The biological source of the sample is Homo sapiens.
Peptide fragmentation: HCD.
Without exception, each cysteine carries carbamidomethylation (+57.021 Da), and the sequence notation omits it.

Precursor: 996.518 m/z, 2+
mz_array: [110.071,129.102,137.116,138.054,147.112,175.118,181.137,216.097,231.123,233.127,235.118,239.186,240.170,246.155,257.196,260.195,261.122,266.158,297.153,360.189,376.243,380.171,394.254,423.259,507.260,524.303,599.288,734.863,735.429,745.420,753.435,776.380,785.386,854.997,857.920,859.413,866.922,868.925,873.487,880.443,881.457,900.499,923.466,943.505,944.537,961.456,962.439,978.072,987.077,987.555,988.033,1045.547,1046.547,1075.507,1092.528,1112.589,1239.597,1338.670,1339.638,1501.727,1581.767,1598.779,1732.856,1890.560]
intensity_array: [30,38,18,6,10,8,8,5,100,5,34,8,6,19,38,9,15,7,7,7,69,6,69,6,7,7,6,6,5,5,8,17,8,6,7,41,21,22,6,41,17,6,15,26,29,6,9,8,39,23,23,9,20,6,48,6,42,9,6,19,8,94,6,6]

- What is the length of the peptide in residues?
  Residue count: 17.

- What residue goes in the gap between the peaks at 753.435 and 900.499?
  The gap amounts to 147.064; the matching residue is phenylalanine (F) at residue mass 147.068.

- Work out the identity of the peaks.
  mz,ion
147.112,y1
260.195,y2
423.259,y3
524.303,y4
880.443,y8
1092.528,y10
1239.597,y11
1338.670,y12
1501.727,y13
1598.779,y14
257.196,b2
394.254,b3
753.435,b6
900.499,b7
1112.589,b9
734.863,b13²⁺
785.386,b14²⁺
1732.856,b15
866.922,b15²⁺
923.466,b16²⁺
129.102,y1-H2O
1075.507,y10-NH3
1581.767,y14-NH3
859.413,y15-H2O²⁺
239.186,b2-H2O
240.170,b2-NH3
376.243,b3-H2O
735.429,b6-H2O
776.380,b14-H2O²⁺
857.920,b15-H2O²⁺
216.097,int NT
233.127,int PY-CO
235.118,int HP
261.122,int PY
266.158,int KH
360.189,int PYV
507.260,int PYVF
110.071,Imm-H

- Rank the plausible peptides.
  - KKHPYVFPDGNANTYIK 99%

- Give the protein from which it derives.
  Polypeptide N-acetylgalactosaminyltransferase 14 (GALNT14, Q96FL9), residues 337 to 353.

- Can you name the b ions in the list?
  b2, b3, b6, b7, b9, b13, b14, b15 and b16.